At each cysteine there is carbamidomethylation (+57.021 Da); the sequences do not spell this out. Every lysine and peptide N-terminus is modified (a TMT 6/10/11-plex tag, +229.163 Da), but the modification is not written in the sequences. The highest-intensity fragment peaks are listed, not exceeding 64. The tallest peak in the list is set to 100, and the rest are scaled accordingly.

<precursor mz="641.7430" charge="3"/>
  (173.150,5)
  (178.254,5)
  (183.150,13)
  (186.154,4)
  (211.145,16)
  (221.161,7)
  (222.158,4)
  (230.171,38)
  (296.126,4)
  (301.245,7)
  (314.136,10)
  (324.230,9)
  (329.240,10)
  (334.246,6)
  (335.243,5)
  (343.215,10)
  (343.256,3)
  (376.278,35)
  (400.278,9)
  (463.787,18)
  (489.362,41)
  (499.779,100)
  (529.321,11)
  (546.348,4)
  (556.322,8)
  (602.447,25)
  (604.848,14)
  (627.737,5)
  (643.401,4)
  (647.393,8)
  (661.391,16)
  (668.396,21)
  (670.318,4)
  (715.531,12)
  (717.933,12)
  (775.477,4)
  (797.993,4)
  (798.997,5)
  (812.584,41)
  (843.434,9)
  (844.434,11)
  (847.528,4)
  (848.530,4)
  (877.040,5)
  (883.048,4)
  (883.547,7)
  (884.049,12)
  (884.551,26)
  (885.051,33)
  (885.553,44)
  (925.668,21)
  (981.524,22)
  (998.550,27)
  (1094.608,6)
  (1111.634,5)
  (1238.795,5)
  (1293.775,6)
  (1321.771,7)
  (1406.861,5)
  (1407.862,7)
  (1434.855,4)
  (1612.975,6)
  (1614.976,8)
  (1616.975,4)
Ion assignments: 376.278 y1; 489.362 y2; 602.447 y3; 715.531 y4; 812.584 y5; 925.668 y6; 1238.795 y9; 797.993 y12²⁺; 329.240 b1; 400.278 b2; 529.321 b3; 343.215 b4²⁺; 998.550 b7; 499.779 b7²⁺; 1111.634 b8; 556.322 b8²⁺; 604.848 b9²⁺; 1321.771 b10; 661.391 b10²⁺; 1434.855 b11; 717.933 b11²⁺; 668.396 b4-NH3; 981.524 b7-NH3; 1094.608 b8-NH3; 301.245 a1; 1293.775 a10; 1406.861 a11; 183.150 int IP-CO; 211.145 int IP; 296.126 int PTD-H2O; 314.136 int PTD; 324.230 int IPL; 230.171 whole tag; 1407.862 a11+i
Best match: VAERPTDIPLILK
Posterior probability: 99%
Mods: only the fixed ones
Elemental formula: C83[13C]8H157N19[15N]2O23
Backbone bonds with an ion: 10 of 12
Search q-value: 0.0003
Protein: CoA-binding domain protein (Dhaf_3087, B8G049)
Residues: 281-293
Taxon: Desulfitobacterium hafniense
Cleavage: one end was not made by the enzyme

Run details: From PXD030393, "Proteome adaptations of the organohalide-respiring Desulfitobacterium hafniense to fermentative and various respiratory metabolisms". Source species: Desulfitobacterium hafniense DCB-2. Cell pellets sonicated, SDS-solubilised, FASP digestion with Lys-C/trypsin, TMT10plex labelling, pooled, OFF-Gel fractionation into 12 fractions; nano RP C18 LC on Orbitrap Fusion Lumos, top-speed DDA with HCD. Proteolysis: trypsin. Fragmentation was carried out by HCD, with Orbitrap Fusion Lumos as the instrument.